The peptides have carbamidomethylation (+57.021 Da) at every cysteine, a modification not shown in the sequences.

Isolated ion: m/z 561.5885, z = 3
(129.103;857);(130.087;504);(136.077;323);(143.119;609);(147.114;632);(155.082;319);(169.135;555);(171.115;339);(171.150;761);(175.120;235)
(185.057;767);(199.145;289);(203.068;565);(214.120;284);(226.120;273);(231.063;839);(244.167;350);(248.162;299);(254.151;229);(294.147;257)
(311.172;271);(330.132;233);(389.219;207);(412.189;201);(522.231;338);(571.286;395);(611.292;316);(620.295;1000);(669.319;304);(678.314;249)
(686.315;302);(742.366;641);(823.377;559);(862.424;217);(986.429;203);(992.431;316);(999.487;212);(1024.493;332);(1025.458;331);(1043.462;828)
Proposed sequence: DDVNPVGYHDGEHTK 99%
Mods: none
Theoretical neutral mass: 1681.7332 Da
Mass error: +6.2 ppm
Bonds covered: 10 of 14
Neutral mass: 1681.744 Da
Ion assignments:
y1: 147.114
y2: 248.162
y5: 571.286
y6: 686.315
y7: 823.377
y7 2+: 412.189
y8: 986.429
y9: 1043.462
y9 2+: 522.231
y11 2+: 620.295
b2: 231.063
b3: 330.132
y1-H2O: 129.103
y1-NH3: 130.087
y9-H2O: 1025.458
y11-H2O 2+: 611.292
a2: 203.068
int. VN: 214.120
int. PVG: 254.151
int. VNP: 311.172
Imm-Y: 136.077

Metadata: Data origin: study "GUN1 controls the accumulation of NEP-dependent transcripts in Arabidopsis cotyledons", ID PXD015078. The sample originates from Arabidopsis thaliana. The sample: strain: Col-0; genotype: wild type; material: seedlings (cotyledons); treatment: lincomycin; time: 6 days after sowing; extract: soluble protein fraction. The protease here was trypsin. MS instrument: Q Exactive.